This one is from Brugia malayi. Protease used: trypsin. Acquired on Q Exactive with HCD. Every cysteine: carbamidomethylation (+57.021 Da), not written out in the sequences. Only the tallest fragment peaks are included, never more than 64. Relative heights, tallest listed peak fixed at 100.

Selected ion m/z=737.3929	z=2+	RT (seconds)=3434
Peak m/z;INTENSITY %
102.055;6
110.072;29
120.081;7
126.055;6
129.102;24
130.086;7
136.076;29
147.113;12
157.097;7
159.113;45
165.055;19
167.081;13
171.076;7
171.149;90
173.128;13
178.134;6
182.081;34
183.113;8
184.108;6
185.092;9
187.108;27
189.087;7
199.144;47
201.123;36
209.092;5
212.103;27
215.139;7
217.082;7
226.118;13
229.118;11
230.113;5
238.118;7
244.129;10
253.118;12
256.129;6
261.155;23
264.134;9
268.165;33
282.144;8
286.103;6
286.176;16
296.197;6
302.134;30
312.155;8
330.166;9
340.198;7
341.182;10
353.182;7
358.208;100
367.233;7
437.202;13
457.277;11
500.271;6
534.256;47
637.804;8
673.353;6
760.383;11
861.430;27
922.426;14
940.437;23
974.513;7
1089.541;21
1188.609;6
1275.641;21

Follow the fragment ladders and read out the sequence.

Taking the precursor at m/z 737.3929 with its charge of 2+, we get a neutral mass of 1472.771 Da.

y ions read from the C-terminal end; the starting point is water plus a proton (19.018):
y1 147.113: +128.095 = K
y2 261.155: +114.042 = N
y3 358.208: +97.053 = P
y4 457.277: +99.069 = V
y6 673.353: +216.076 = possibly D + T, or E + S
y7 760.383: +87.030 = S
y8 861.430: +101.047 = T
y9 974.513: +113.083 = L/I
y10 1089.541: +115.028 = D
y11 1188.609: +99.068 = V
y12 1275.641: +87.032 = S
Delta (MH+ - last y): 198.14 = tentatively V + V

Reading the b ions from the N-terminus, with a proton (1.007) as the start:
b2 199.144: +198.137 = tentatively V + V
b3 286.176: +87.032 = S
b5 500.271: +214.095 = possibly D + V

Combined: [198.137 Da]SVDLTS[216.076 Da]VPNK. These steps give only the mass of each gap. Leu and Ile weigh the same, so both are written L.

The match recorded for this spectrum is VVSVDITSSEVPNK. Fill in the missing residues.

The gap of 198.137 is VV, calculated 198.137.
The gap of 216.076 is SE, calculated 216.075.
The whole peptide comes to 1472.772 Da, against 1472.771 measured.

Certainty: almost certain
Explained peaks: y3 (358.208), a2 (171.149), b2 (199.144), internal VS-CO (159.113), internal DI-CO (201.123), b3-H2O (268.165), internal SVD (302.134), internal VS (187.108), internal PN (212.103), y8 (861.430), y1-H2O (129.102), y2 (261.155), y10 (1089.541), y12 (1275.641), b3 (286.176), y1 (147.113), internal DI (229.118), y4 (457.277), y7 (760.383), y2-NH3 (244.129), y3-NH3 (341.182), internal DIT (330.166), internal DIT-H2O (312.155), y3-H2O (340.198), internal IT (215.139), y9 (974.513), internal SE (217.082), b4-H2O (367.233), internal TS-H2O (171.076), y1-NH3 (130.086), internal TS (189.087), internal PN-CO (184.108), y11 (1188.609), b5 (500.271), imm E (102.055), y6 (673.353)